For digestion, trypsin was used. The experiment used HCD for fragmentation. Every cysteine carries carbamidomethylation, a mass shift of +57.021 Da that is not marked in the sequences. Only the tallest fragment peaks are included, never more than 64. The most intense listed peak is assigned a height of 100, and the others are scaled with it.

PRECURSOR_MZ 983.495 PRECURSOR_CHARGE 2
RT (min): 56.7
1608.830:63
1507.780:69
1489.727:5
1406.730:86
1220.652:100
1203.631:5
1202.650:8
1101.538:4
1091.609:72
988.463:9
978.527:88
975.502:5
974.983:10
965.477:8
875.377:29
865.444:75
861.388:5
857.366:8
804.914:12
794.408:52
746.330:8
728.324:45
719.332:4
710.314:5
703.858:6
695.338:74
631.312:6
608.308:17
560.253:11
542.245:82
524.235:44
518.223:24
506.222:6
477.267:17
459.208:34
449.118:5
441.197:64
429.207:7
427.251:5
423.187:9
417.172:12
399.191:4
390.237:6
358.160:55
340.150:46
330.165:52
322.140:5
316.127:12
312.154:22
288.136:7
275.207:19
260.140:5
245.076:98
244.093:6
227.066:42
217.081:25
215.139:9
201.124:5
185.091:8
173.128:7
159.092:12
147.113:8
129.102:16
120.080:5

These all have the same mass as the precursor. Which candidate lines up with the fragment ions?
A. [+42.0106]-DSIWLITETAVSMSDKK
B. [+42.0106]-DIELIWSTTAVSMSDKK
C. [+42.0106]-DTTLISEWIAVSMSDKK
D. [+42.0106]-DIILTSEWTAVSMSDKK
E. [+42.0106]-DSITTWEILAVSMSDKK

Answer: E
How many b and y ions match? 14 for A, 10 for B, 12 for C, 10 for D and 24 for E.

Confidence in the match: confident
Fragment assignments: y11 at 1220.652, b2 at 245.076, y9 at 978.527, y12 at 1406.730, b5-H2O at 542.245, y8 at 865.444, y6 at 695.338, y10 at 1091.609, y13 at 1507.780, b4-H2O at 441.197, y14 at 1608.830, b3 at 358.160, a3 at 330.165, y7 at 794.408, b3-H2O at 340.150, b6-H2O at 728.324, b2-H2O at 227.066, b4 at 459.208, b7 at 875.377, a2 at 217.081, internal TTWE at 518.223, y2 at 275.207, y4 at 477.267, y5 at 608.308, y1-H2O at 129.102, imm(W) at 159.092, y14²⁺ at 804.914, internal WE at 316.127, b5 at 560.253, p-NH3²⁺ at 974.983, b8 at 988.463, internal IT at 215.139, y11-H2O at 1202.650, b7-H2O at 857.366, y1 at 147.113, b6 at 746.330, internal SI-CO at 173.128, internal TW at 288.136, y3 at 390.237, y11-NH3 at 1203.631, internal SI at 201.124, internal TW-CO at 260.140, internal EILA at 427.251, b13 at 1489.727, b9 at 1101.538